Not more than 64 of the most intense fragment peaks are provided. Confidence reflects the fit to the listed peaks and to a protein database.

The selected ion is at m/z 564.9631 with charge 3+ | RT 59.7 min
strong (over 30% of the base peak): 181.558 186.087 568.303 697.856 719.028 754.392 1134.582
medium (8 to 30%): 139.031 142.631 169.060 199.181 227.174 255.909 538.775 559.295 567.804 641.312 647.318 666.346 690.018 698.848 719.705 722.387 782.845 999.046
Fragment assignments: 1134.582 (y10), 567.804 (y10^2+), 641.312 (y11^2+ +M[Oxidation]), 697.856 (y12^2+ +L), 754.392 (y13^2+ +I), 186.087 (b2 +GQ), 559.295 (b5 +ILM[Oxidation]), 169.060 (b2-NH3), 568.303 (y10^2+ isotope)
Shortlist:
* GQILM[Oxidation]PNIGYGSNK[Carbamidomethyl]K [0.30]
* GQILM[Oxidation]PNIGYGSNKK[Carbamidomethyl] [0.05]
Measured neutral mass: 1691.867 Da

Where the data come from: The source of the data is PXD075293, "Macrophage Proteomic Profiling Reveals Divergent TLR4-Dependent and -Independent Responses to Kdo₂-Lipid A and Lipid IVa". Derived from Mus musculus. Conditions of this sample: strain: immortalized bone-marrow-derived macrophages (iBMDM); material: cells; genotype: AOAH knockout; treatment: Pam3CSK4 priming then transfected Kdo2-lipid A (double stimulation); time: 6 h priming then 24 h transfection. The digestion used trypsin. Recorded with HCD fragmentation (instrument: LTQ Orbitrap Elite).